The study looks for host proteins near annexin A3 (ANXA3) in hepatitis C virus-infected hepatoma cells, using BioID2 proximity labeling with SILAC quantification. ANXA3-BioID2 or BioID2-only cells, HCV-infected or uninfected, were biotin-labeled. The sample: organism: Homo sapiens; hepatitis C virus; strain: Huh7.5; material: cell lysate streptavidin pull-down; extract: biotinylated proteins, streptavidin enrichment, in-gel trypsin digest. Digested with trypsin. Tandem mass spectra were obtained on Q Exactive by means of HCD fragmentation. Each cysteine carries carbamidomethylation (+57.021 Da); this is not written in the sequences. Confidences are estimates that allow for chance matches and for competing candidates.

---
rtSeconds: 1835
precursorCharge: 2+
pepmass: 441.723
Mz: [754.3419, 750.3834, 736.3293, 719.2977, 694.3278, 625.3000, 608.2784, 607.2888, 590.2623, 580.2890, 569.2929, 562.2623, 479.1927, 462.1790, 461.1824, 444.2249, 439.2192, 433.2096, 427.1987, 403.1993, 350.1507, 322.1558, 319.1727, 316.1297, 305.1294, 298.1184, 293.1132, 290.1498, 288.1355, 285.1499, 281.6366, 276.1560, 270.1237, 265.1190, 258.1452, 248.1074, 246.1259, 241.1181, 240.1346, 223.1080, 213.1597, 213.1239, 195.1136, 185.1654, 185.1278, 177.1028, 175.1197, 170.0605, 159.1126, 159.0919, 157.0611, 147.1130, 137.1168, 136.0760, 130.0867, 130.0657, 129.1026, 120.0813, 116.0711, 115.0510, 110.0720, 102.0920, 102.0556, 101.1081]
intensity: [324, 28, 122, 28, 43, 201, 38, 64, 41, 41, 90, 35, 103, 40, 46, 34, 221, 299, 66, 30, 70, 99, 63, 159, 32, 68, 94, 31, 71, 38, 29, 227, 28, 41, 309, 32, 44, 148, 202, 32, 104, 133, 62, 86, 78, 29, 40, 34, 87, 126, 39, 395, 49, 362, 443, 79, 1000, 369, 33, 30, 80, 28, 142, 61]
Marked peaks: -
Potential peptides: none found